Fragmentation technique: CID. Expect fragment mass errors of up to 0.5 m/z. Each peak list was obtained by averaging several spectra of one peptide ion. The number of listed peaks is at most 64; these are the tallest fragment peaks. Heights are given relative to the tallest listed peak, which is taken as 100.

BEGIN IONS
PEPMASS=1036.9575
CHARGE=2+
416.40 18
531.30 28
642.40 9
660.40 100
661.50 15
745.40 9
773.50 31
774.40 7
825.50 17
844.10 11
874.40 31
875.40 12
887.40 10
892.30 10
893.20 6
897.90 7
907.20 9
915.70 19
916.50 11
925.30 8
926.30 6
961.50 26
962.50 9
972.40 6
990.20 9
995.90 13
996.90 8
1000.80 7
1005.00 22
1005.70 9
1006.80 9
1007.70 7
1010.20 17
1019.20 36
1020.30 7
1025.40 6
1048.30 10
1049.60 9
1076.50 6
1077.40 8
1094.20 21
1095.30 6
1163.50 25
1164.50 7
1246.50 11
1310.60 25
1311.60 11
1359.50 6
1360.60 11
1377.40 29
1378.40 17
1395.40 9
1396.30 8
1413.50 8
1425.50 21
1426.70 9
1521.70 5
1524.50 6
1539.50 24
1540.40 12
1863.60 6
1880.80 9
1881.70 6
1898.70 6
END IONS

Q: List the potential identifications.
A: ELGSFNDM[Oxidation]DSSTIEDQIR, 99%

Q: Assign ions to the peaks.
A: 416.40 is y3, 531.30 is y4, 642.40 is y5-H2O, 660.40 is y5, 661.50 is y5 isotope, 745.40 is b7-H2O, 773.50 is y6, 774.40 is y6 isotope, 844.10 is y14^2, 874.40 is y7, 875.40 is y7 isotope, 887.40 is y15^2, 892.30 is b8-H2O, 961.50 is y8, 962.50 is y8 isotope, 972.40 is y17^2, 1025.40 is b9, 1048.30 is y9, 1163.50 is y10, 1164.50 is y10 isotope, 1310.60 is y11, 1311.60 is y11 isotope, 1413.50 is b13, 1425.50 is y12, 1426.70 is y12 isotope, 1521.70 is y13-H2O, 1524.50 is b14-H2O, 1539.50 is y13, 1540.40 is y13 isotope, 1880.80 is b17-H2O, 1898.70 is b17

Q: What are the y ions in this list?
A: y3, y4, y5, y6, y7, y8, y9, y10, y11, y12, y13, y14, y15 and y17.

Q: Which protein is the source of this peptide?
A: Serine/threonine-protein kinase ppk34 (ppk34, Q9UU87), residues 90 to 107.